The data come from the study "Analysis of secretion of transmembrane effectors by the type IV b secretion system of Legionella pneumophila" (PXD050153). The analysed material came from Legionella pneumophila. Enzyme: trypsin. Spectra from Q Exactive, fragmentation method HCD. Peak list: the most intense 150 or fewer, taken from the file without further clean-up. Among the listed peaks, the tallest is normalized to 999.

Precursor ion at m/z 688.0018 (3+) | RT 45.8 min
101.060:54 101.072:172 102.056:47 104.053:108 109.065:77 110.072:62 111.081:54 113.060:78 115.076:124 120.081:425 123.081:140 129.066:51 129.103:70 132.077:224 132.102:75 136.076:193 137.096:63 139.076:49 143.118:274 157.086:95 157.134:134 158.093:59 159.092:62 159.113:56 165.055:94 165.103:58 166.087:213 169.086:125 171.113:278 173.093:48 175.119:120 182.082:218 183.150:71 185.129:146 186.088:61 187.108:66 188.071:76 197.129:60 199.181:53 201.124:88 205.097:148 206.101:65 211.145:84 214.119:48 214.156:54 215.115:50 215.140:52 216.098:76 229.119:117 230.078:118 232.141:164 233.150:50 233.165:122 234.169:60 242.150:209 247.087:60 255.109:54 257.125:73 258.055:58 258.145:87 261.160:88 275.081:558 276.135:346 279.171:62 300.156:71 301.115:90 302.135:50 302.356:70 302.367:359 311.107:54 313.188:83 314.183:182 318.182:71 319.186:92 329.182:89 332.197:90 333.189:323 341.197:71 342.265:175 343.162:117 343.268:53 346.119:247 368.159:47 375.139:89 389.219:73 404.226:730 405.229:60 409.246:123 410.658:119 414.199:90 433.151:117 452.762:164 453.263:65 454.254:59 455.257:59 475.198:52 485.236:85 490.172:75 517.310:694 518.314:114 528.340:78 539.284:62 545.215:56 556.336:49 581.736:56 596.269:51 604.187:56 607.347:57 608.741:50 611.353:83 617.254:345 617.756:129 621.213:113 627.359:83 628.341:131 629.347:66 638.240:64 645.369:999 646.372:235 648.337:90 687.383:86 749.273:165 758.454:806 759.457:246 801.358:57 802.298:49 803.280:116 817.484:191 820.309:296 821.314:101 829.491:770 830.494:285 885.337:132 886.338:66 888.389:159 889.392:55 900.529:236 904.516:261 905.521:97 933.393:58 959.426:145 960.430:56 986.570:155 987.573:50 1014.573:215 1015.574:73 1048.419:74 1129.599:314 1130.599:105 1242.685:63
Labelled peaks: y1 +R (175.119); y2 +G (232.141); y3 +T (333.189); y4 +A (404.226); y5 +I (517.310); y6 +Q (645.369); y7 +I (758.454); y8 +A (829.491); y9 +A (900.529); y10 +N (1014.573); y11 +D (1129.599); y12 +L (1242.685); b2 +NC[Carbamidomethyl] (275.081); b3 +A (346.119); b4 +S (433.151); b5 +G (490.172); b6 +M (621.213); b7 +Q (749.273); b8 +A (820.309); b9 +L (933.393); b10 +D (1048.419); y1-17 (158.093); y2-17 (215.115); y6-18 (627.359); y6-17 (628.341); y6-18(2+) (314.183); b2-17 (258.055); b6-17 (604.187); b8-18 (802.298); b8-17 (803.280); a2 (247.087); internal AL-28 (157.134); internal AT (173.093); internal AL (185.129); internal NA (186.088); internal LD-28 (201.124); internal IQ-28 (214.156); internal ASG (216.098); internal LD (229.119); internal DN (230.078); internal IQ (242.150); internal NAA (257.125); internal ALD (300.156); internal DNA (301.115); internal QAL (313.188); internal LDN (343.162); internal ALDN (414.199); imm. Q (101.072); imm. M (104.053); y4 iso1 (405.229); y5 iso1 (518.314); y6-17 iso1 (629.347); y6 iso1 (646.372); y7 iso1 (759.457); b8 iso1 (821.314); y8 iso1 (830.494); y10 iso1 (1015.574); y11 iso1 (1130.599)
Rank 1: NC[Carbamidomethyl]ASGMQALDNAAIQIATGR
Reliability: almost certain
Intensity explained: 54% | Bonds covered: 18 of 19 | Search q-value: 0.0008 | Observed mass: 2060.984 Da